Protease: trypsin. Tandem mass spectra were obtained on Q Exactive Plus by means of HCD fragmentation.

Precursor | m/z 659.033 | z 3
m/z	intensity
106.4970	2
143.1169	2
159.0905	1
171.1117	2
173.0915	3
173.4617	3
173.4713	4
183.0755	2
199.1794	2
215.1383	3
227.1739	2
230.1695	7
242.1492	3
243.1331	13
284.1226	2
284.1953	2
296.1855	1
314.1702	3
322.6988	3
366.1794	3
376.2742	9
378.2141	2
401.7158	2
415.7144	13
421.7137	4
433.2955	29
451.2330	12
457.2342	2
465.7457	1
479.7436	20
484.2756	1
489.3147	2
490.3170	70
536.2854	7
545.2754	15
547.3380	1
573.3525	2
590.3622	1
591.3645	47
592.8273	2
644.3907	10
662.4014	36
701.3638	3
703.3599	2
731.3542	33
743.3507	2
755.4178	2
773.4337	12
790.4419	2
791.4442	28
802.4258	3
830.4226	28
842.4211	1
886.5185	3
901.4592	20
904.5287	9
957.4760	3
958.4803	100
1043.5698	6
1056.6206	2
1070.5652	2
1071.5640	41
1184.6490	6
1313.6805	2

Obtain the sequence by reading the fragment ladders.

From precursor m/z 659.033 and charge 3+, the neutral mass comes to 1974.077 Da.

y ions read from the C-terminal end; the starting point is water plus a proton (19.018):
y1 376.2742: +357.2564 = K(+229.16)
y2 433.2955: +57.0213 = G
y3 490.3170: +57.0215 = G
y4 591.3645: +101.0475 = T
y5 662.4014: +71.0369 = A
y6 791.4442: +129.0428 = E
y7 904.5287: +113.0845 = L/I
Delta (MH+ - last y): 1070.56 = an unread stretch

b series | from N-terminus | start H+ (1.007):
b ion 545.2754: +544.2681 = possibly E + W, after taking off the terminal +229.16 (order not shown)
b ion 731.3542: +186.0788 = W
b ion 830.4226: +99.0684 = V
b ion 901.4592: +71.0366 = A
b ion 958.4803: +57.0211 = G
b ion 1071.5640: +113.0837 = L/I
b ion 1184.6490: +113.0850 = L/I
b ion 1313.6805: +129.0315 = E

Partial sequence: <gap 544.2681>WVAGLLEATGGK(tmt). Read L as L or I.

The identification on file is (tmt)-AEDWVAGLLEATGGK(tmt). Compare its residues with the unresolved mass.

- (tmt)-AED: calculated 544.270, observed 544.2681
The peptide's calculated mass is 1974.083 Da.

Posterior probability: 99%
Peak annotations:
ion	m/z
VA-28 internal	143.1169
W immonium	159.0905
VA internal	171.1117
AT internal	173.0915
LL-28 internal	199.1794
LE-28 internal	215.1383
LL internal	227.1739
whole tag	230.1695
AGL internal	242.1492
LE internal	243.1331
GLL internal	284.1953
y4^2	296.1855
LEA internal	314.1702
y5-18^2	322.6988
y1	376.2742
y2	433.2955
y3	490.3170
b3	545.2754
y4-18	573.3525
y4	591.3645
y5-18	644.3907
y5	662.4014
a4	703.3599
b4	731.3542
y6	791.4442
a5	802.4258
b5	830.4226
y7-18	886.5185
b6	901.4592
y7	904.5287
b7	958.4803
a8	1043.5698
y9-18	1056.6206
b8	1071.5640
b9	1184.6490
b10	1313.6805